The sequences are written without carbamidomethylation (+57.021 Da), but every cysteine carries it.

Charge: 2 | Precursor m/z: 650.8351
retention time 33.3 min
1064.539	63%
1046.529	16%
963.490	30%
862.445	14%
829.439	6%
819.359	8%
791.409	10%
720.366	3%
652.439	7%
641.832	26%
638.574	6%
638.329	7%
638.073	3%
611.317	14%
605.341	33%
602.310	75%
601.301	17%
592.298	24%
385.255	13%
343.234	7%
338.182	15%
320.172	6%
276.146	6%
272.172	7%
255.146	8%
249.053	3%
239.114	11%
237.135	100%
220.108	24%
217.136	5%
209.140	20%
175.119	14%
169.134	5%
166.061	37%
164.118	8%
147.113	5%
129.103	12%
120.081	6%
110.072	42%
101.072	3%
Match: VHTTAADGLYPR, probability 99%
Formula: C57H89N17O18
Monoisotopic mass: 1299.6571 Da
Precursor mass error: -1.2 ppm
Bonds covered: 9 of 11
Protein match: Transcription factor Sp9 (SP9, P0CG40)
Location: 137-148
Order not shown by the fragments: G8-Y10
Fragment matches:
1064.539	63% [y10]
1046.529	16% [y10-H2O]
963.490	30% [y9]
862.445	14% [y8]
829.439	6% [none]
819.359	8% [none]
791.409	10% [y7]
720.366	3% [y6]
652.439	7% [none]
641.832	26% [p-H2O++]
638.574	6% [none]
638.329	7% [none]
638.073	3% [none]
611.317	14% [none]
605.341	33% [y5]
602.310	75% [none]
601.301	17% [y11++]
592.298	24% [y11-H2O++]
385.255	13% [none]
343.234	7% [none]
338.182	15% [b3]
320.172	6% [b3-H2O]
276.146	6% [none]
272.172	7% [y2]
255.146	8% [y2-NH3]
249.053	3% [none]
239.114	11% [HT internal]
237.135	100% [b2]
220.108	24% [none]
217.136	5% [none]
209.140	20% [a2]
175.119	14% [y1]
169.134	5% [none]
166.061	37% [none]
164.118	8% [none]
147.113	5% [none]
129.103	12% [none]
120.081	6% [none]
110.072	42% [imm. H]
101.072	3% [none]

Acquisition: Organism(s): Homo sapiens. Experimental condition: treatment: SP1 motif DNA; method: label-free. The digestion used trypsin. Ion dissociation was performed by HCD.